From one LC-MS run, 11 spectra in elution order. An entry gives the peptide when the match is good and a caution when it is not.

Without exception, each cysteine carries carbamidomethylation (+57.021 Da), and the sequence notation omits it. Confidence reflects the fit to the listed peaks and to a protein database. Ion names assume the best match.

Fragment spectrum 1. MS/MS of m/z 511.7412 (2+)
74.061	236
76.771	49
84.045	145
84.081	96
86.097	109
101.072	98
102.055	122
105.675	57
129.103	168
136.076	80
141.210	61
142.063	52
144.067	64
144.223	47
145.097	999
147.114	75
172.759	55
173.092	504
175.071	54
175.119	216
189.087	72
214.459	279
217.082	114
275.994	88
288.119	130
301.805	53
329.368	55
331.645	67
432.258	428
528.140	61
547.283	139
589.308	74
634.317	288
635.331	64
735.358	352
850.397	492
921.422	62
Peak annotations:
74.06 a1
86.10 immonium L/I
145.10 a2
173.09 b2
175.12 y1
189.09 int. TS
217.08 int. DT
288.12 b3
432.26 y4
547.28 y5
634.32 y6
735.36 y7
850.40 y8
921.42 y9
Suggested sequence: TADTSDGSLR [secure]
Formula: C39H67N13O19
Calculated monoisotopic mass: 1021.4676 Da
Residues whose order the peaks leave open: G7-L9

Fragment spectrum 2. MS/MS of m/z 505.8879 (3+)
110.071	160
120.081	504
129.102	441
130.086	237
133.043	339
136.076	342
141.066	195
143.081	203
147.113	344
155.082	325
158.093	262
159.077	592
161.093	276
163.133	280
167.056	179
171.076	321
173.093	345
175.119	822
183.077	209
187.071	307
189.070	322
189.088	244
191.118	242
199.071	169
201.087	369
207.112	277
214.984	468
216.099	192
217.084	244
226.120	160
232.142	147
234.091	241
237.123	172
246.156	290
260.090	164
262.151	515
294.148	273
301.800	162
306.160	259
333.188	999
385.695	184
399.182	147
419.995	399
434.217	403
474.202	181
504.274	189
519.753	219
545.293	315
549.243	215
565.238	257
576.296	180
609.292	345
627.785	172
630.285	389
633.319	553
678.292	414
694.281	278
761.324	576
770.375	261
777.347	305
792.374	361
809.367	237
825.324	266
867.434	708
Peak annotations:
110.07 immonium H
133.04 a1
158.09 y1-NH3
175.12 y1
234.09 a2
262.15 y2
385.70 y6²⁺
434.22 y7²⁺
504.27 y4
519.75 y9²⁺
627.79 y11²⁺
633.32 y5
770.38 y6
867.43 y7
Suggested sequence: CTSEGNPHELESR [secure]
Formula: C59H94N20O25S
Calculated monoisotopic mass: 1514.6420 Da
Residues whose order the peaks leave open: C1-T2, S3-E4, G5-N6, L10-E11

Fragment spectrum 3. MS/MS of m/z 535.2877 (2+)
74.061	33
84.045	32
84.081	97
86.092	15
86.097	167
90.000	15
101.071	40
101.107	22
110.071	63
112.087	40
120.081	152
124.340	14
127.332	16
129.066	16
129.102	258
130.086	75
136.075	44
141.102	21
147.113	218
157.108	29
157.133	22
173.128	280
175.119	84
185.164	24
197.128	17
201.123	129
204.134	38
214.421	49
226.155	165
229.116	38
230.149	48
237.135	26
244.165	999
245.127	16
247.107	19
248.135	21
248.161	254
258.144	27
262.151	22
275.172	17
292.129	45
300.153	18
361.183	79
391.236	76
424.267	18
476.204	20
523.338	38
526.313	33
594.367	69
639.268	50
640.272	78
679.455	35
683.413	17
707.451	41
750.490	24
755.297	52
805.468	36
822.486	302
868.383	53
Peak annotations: nothing assigned
Suggested sequence: unknown

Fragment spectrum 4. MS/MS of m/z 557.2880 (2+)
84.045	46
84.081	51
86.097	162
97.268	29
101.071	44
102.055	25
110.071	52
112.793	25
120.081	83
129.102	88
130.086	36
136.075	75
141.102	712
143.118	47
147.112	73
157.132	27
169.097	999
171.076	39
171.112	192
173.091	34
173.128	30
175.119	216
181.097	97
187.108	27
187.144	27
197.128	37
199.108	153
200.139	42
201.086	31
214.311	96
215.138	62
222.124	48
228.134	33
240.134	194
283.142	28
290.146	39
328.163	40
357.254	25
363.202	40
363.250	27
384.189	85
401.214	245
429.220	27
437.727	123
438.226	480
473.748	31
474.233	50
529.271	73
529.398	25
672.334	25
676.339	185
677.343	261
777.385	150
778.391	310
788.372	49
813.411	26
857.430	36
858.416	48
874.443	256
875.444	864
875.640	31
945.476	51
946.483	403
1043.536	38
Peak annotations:
84.05 immonium E-H2O
101.07 immonium Q
102.06 immonium E
120.08 immonium F
141.10 a2
169.10 b2
171.11 int. PT-CO
175.12 y1
181.10 int. PT-H2O
199.11 int. PT
222.12 b3-H2O
240.13 b3
384.19 y3-NH3
401.21 y3
437.73 y7²⁺
474.23 int. PTFQ
529.27 y4
676.34 y5
777.39 y6
874.44 y7
945.48 y8
Suggested sequence: APAPTFQPER [secure]
Formula: C50H76N14O15
Calculated monoisotopic mass: 1112.5615 Da
Residues whose order the peaks leave open: A1-P2, P8-E9

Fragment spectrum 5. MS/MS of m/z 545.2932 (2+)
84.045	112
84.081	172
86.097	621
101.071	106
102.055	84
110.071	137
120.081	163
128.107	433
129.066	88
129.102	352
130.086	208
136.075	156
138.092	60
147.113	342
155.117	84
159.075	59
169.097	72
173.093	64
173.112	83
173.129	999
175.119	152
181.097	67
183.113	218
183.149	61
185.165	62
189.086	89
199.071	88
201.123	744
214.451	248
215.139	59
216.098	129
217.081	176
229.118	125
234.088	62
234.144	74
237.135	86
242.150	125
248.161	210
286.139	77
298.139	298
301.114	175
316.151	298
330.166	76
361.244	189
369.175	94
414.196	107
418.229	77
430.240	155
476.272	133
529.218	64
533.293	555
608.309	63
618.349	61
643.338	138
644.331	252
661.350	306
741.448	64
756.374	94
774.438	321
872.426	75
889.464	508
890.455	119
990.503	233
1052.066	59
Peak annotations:
84.05 immonium Q-NH3
84.08 immonium K-NH3
86.10 immonium L/I
101.07 immonium Q
129.10 y1-H2O
130.09 y1-NH3
147.11 y1
173.13 a2
183.11 b2-H2O
189.09 int. TD-CO
199.07 int. TD-H2O
201.12 b2
215.14 int. LT
217.08 int. TD
229.12 int. DL
242.15 int. LQ
248.16 y2
286.14 int. GDL
298.14 b3-H2O
301.11 int. QGD
316.15 b3
330.17 int. TDL
361.24 y3
414.20 int. DLQG
476.27 y4
533.29 y5
643.34 y6-H2O
644.33 y6-NH3
661.35 y6
774.44 y7
889.46 y8
990.50 y9
Suggested sequence: VTDLQGDLTK [secure]
Formula: C46H80N12O18
Calculated monoisotopic mass: 1088.5714 Da
Residues whose order the peaks leave open: none

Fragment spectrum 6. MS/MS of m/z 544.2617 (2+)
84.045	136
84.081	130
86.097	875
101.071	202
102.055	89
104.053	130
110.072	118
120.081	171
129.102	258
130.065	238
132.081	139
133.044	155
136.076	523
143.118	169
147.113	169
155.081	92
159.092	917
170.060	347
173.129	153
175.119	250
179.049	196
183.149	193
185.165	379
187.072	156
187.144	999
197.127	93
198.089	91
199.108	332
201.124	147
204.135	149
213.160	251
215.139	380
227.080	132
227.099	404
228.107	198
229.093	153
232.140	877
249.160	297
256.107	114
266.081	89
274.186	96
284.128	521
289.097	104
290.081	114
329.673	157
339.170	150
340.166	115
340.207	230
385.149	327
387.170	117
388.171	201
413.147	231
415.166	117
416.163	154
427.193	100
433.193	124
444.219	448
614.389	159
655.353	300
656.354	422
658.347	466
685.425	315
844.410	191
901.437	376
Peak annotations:
84.05 immonium E-H2O
86.10 immonium L/I
102.06 immonium E
159.09 immonium W
175.12 y1
232.14 y2
329.67 y6²⁺
427.19 y4-NH3
444.22 y4
658.35 y6
844.41 y8
901.44 y9
Suggested sequence: WGGELTPDGR [secure]
Formula: C47H70N14O16
Calculated monoisotopic mass: 1086.5094 Da
Residues whose order the peaks leave open: G3-E4, L5-T6, P7-D8

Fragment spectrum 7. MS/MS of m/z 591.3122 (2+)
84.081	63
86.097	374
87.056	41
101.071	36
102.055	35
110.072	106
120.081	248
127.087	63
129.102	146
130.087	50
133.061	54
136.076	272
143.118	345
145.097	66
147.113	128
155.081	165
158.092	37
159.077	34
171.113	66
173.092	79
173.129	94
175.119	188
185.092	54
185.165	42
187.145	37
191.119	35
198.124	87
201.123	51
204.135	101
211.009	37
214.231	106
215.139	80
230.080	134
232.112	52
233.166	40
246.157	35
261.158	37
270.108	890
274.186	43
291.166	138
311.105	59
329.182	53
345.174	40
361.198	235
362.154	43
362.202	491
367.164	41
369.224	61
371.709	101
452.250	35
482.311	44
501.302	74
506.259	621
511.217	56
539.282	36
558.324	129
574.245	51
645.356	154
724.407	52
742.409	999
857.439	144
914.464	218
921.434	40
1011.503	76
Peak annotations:
84.08 immonium K-NH3
86.10 immonium L/I
127.09 int. PG-CO
129.10 y1-H2O
130.09 y1-NH3
143.12 a2
147.11 y1
155.08 int. PG
171.11 b2
173.13 int. LS-CO
185.09 int. PS
201.12 int. LS
204.14 y2
270.11 int. PGD
291.17 y3
367.16 int. PGDP
371.71 y8²⁺
452.25 int. PSGPL
501.30 y5
506.26 y11²⁺
511.22 int. PGDPSG
539.28 int. PSGPLS
558.32 y6
645.36 y7
742.41 y8
857.44 y9
914.46 y10
1011.50 y11
Suggested sequence: GIPGDPSGPLSGK [secure]
Formula: C51H84N14O18
Calculated monoisotopic mass: 1180.6088 Da
Residues whose order the peaks leave open: G1-I2, P9-L10

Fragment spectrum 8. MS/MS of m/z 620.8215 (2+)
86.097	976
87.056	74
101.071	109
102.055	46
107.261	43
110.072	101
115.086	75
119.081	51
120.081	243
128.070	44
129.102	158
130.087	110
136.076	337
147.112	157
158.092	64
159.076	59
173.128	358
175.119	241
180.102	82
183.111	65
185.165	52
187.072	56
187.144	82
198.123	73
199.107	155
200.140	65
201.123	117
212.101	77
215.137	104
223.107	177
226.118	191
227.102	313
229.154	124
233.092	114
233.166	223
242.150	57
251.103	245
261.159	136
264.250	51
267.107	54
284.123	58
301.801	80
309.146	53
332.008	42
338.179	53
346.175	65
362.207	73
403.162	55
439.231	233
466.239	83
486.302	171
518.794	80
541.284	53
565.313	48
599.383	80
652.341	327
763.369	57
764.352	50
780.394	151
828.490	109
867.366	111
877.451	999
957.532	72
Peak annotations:
86.10 immonium L/I
101.07 immonium Q
136.08 immonium Y
158.09 y1-NH3
173.13 int. SI-CO
175.12 y1
183.11 int. SI-H2O
198.12 int. PQ-CO
201.12 int. SI
223.11 a2
226.12 int. PQ
233.09 b2-H2O
251.10 b2
338.18 y2
346.18 b3-H2O
439.23 y7²⁺
466.24 y3
565.31 y4
652.34 y5
763.37 y6-NH3
780.39 y6
877.45 y7
Suggested sequence: YSIPQSVQYR [secure]
Formula: C56H85N15O17
Calculated monoisotopic mass: 1239.6248 Da
Residues whose order the peaks leave open: Y1-S2

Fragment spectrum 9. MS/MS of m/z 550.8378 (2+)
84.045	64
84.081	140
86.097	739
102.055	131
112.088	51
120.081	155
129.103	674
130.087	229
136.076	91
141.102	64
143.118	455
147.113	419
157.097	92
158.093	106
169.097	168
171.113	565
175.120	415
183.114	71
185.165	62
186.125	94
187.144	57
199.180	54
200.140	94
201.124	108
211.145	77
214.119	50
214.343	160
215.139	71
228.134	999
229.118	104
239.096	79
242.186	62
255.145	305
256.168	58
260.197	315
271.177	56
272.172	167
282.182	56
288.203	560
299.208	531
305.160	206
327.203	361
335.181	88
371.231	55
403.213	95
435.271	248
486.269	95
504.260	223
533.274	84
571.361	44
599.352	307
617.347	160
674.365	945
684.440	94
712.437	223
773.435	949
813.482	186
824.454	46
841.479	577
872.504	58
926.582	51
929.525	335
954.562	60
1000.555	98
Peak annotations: nothing assigned
Suggested sequence: no peptide assigned

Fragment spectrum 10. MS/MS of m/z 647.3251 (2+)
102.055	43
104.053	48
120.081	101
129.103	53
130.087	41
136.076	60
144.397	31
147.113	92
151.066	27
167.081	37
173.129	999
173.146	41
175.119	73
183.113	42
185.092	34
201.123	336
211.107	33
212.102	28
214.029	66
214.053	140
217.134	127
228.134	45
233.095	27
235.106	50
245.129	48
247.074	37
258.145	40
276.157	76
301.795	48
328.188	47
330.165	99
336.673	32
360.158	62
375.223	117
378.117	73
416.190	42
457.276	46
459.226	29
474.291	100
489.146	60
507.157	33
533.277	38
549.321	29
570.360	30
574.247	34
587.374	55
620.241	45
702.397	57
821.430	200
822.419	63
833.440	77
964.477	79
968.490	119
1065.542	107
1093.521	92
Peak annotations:
102.06 immonium E
104.05 immonium M
129.10 y1-H2O
130.09 y1-NH3
147.11 y1
173.13 a2
183.11 b2-H2O
201.12 b2
247.07 int. MD
258.15 y2-H2O
276.16 y2
328.19 int. DIV
330.17 b3
360.16 int. MDI
375.22 y3
378.12 int. MMD
459.23 int. MDIV
474.29 y4
507.16 int. EMMD
587.37 y5
702.40 y6
833.44 y7
964.48 y8
1093.52 y9
Suggested sequence: SIEMMDIVVEK [secure]
Formula: C55H96N12O19S2
Calculated monoisotopic mass: 1292.6356 Da
Residues whose order the peaks leave open: S1-I2

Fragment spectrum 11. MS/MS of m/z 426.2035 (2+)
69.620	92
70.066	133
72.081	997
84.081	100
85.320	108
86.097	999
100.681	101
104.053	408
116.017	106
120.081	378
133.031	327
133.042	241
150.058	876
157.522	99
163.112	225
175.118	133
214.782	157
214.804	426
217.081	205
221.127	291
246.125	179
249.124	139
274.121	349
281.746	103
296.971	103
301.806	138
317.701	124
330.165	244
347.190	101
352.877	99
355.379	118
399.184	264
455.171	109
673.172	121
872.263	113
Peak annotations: nothing assigned
Suggested sequence: unassigned

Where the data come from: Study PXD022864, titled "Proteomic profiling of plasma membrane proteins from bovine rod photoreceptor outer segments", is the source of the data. Species in the dataset: Bos taurus and Mus musculus. Sample conditions: material: retina serial section; section number: 3. Proteolysis was carried out with trypsin. Run on Q Exactive HF, fragmented with HCD.